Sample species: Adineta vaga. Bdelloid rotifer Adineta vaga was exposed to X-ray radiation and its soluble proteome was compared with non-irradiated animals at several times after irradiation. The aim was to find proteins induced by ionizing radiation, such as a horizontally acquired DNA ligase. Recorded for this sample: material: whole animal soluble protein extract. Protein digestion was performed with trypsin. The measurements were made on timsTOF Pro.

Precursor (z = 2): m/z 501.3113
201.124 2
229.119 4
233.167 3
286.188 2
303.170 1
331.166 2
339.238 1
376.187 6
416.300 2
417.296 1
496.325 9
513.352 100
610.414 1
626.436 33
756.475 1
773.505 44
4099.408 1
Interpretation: DLFIPIKR
Probability correct: 99%
Mods: none
Formula: C48H80N12O11
Calculated monoisotopic mass: 1000.6070 Da
Mass error: +1.1 ppm
Matched intensity: 95%
Bonds covered: 4 of 7
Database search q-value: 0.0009
Precursor neutral mass: 1000.608 Da
Order not shown by the fragments: D1-L2, I6-R8
What each peak is: y3 at 416.300; y4 at 513.352; y5 at 626.436; y6 at 773.505; b2 at 229.119; b3 at 376.187; y2-NH3 at 286.188; y4-NH3 at 496.325; y6-NH3 at 756.475; a2 at 201.124; internal PIK at 339.238